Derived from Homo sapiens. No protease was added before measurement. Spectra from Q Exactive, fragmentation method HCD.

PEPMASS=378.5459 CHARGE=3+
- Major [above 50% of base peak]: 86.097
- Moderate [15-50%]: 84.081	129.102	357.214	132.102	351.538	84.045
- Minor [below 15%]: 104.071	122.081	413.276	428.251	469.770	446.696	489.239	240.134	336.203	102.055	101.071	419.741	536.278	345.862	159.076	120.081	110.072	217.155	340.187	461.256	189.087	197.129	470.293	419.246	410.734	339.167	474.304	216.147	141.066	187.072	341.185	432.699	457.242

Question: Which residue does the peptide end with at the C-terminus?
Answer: Leucine or isoleucine, symbol L/I.

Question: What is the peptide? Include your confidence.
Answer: KEVLQKEM(+15.99)L [very high, 98%]

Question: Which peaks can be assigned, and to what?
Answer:
* 86.097 = immonium L/I
* 84.081 = immonium K-17
* 357.214 = b3
* 132.102 = y1
* 84.045 = immonium E-18
* 428.251 = b7^2
* 240.134 = b2-18
* 102.055 = immonium E
* 101.071 = immonium Q
* 419.741 = b7-17^2
* 536.278 = y4
* 340.187 = b3-17
* 419.246 = b7-18^2

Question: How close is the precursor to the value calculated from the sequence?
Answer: By calculation the m/z is 378.5460, which means an error of -0.3 ppm.

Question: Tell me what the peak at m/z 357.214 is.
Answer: For m/z 357.214, the assignment is b3: the first 3 residues (KEV), charge 1+.